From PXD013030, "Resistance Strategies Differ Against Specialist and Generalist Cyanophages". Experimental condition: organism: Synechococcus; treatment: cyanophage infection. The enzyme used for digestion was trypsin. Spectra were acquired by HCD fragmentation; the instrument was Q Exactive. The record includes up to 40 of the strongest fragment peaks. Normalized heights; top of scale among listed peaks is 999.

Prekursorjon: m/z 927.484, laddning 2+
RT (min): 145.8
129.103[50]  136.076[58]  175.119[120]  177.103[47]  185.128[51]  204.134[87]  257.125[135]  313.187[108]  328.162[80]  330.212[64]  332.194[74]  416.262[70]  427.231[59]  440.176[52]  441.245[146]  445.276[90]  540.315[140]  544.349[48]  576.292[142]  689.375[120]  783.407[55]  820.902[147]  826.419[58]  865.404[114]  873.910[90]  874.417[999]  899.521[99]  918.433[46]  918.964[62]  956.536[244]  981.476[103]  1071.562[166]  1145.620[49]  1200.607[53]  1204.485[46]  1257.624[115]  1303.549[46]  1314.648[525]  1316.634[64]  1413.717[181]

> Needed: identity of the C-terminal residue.
That is arginine (R).

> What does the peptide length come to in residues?
It has 18 residues.

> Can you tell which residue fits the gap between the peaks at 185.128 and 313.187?
The step is 128.059; glutamine (Q) has residue mass 128.059 and matches it.

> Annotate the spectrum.
  175.12 y1
  416.26 y4
  576.29 y5
  689.38 y6
  899.52 y8
  956.54 y9
  1071.56 y10
  1200.61 y11
  1257.62 y12
  1314.65 y13
  1413.72 y14
  185.13 b2
  313.19 b3
  441.25 b4
  540.32 b5
  783.41 b8
  826.42 y16-18^2
  918.96 prec-17^2
  257.13 int(QQ)
  328.16 int(AQQ)
  427.23 int(AQQV)

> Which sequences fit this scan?
IAQQVGGEN[Deamidated]GPIIC[Carbamidomethyl]GLAR
Match probability: 0.99